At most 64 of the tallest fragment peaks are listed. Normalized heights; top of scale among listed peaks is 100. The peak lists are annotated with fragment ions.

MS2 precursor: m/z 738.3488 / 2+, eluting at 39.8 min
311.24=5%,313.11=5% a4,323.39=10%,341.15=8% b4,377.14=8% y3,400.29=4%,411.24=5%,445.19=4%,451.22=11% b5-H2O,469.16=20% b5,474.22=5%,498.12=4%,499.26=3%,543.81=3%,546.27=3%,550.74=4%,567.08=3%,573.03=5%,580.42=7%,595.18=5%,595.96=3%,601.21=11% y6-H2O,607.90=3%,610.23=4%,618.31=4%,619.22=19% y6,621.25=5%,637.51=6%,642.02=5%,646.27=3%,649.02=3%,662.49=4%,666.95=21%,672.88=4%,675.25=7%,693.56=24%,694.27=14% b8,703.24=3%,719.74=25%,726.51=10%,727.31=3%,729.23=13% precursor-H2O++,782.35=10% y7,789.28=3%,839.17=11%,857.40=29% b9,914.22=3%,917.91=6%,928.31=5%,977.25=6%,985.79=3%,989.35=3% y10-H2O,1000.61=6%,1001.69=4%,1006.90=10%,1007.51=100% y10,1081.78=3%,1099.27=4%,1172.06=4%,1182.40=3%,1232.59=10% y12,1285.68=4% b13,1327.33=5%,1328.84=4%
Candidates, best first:
1. GVSPQPAGYGGQWTA, probability 99%
Mods: none; Chemical formula: C66H94N18O21; Mass error: -0.7 ppm; Matched intensity: 48%; Backbone bonds with an ion: 7 of 14; Observed mass: 1474.683 Da

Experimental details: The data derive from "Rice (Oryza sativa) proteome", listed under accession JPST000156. Biological source: Oryza sativa. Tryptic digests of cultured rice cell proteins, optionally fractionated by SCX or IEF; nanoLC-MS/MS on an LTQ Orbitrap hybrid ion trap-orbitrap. Experimental condition: material: undifferentiated cultured cells; extract: tryptic digest; fraction: SCX flow-through. The digesting enzyme was trypsin. Setup: LTQ Orbitrap, CID. Expect fragment mass errors of up to 0.5 m/z.